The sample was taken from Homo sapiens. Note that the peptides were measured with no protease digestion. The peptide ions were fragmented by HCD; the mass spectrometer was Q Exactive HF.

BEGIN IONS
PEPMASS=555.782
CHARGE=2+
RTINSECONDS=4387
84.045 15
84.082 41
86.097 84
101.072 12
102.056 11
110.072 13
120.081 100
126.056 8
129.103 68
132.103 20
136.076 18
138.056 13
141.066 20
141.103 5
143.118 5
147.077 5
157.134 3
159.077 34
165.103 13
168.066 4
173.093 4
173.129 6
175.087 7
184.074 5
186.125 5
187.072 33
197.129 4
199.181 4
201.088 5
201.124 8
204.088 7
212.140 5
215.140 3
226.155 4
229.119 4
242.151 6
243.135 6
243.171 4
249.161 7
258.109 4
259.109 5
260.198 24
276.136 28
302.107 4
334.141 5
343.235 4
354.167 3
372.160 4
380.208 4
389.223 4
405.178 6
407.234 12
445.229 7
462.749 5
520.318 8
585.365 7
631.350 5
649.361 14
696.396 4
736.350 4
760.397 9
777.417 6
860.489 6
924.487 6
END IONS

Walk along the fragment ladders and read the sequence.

Precursor record: m/z 555.782 | charge 2+ | neutral mass 1109.549 Da.

y series read C-terminus first; origin at water plus a proton (19.018):
y1 132.103: +113.085 = L/I
y2 260.198: +128.095 = K
y3 407.234: +147.036 = M(+15.99)
y4 520.318: +113.084 = L/I
y5 649.361: +129.043 = E
y6 777.417: +128.056 = Q
y7 924.487: +147.070 = F
MH+ minus the last y ion: 186.07 = a mass that would fit W, or A + D, or E + G

b ladder as read from the N-terminus, with a proton (1.007) as the base:
b(n) 187.072: +186.065 = a mass that would fit W, or A + D, or E + G
b(n) 334.141: +147.069 = F

These singly charged ions give only part of the sequence: [186.065 Da]FQELM[Oxidation]KL. I and L are not distinguished.

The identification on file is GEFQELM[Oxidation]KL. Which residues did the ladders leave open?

- GE: calculated 186.064, observed 186.065
Whole peptide: calculated 1109.543 Da, measured 1109.549.

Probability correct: 0.99
Fragment assignments:
- 84.045: imm E-H2O
- 84.082: imm K-NH3
- 86.097: imm L/I
- 101.072: imm Q
- 102.056: imm E
- 120.081: imm F
- 132.103: y1
- 159.077: a2
- 187.072: b2
- 215.140: EL-CO internal
- 243.135: EL internal
- 243.171: y2-NH3
- 258.109: QE internal
- 260.198: y2
- 276.136: FQ internal
- 334.141: b3
- 343.235: y3-CH4SO
- 380.208: y6-H2O++
- 389.223: y3-H2O
- 405.178: EFQ internal
- 407.234: y3
- 462.749: y7++
- 520.318: y4
- 585.365: y5-CH4SO
- 631.350: y5-H2O
- 649.361: y5
- 760.397: y6-NH3
- 777.417: y6
- 860.489: y7-CH4SO
- 924.487: y7